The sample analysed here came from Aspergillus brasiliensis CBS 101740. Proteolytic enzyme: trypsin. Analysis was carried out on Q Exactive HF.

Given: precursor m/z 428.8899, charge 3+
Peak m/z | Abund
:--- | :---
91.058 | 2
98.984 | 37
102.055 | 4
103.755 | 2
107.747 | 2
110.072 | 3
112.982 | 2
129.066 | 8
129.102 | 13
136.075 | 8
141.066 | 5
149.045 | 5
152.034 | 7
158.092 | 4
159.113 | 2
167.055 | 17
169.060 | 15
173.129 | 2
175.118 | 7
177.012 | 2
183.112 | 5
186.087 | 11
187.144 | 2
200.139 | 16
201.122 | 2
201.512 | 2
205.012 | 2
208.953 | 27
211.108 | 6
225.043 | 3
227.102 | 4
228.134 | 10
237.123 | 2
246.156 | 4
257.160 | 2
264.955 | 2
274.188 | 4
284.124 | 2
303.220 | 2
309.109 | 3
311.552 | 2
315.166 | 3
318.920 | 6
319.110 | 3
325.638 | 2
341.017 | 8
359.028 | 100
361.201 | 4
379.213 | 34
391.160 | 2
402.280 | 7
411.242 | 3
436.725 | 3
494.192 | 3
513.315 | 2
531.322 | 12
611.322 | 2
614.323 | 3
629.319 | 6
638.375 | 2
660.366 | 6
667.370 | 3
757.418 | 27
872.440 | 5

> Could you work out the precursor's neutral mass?
It comes to 1283.648 Da, via (m/z − 1.00728) × 3.

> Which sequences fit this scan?
* GQNLDPEEVRK: 0.99

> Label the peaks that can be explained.
y3+	402.280
y4+	531.322
y5+	660.366
y6+	757.418
y6++	379.213
y7+	872.440
y7++	436.725
y10++	614.323
b2+	186.087
y1-H2O+	129.102
y4-H2O+	513.315
y4-H2O++	257.160
b2-NH3+	169.060
a2+	158.092
imm E	102.055

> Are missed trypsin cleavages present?
The chain stayed uncut after R10, which makes 1.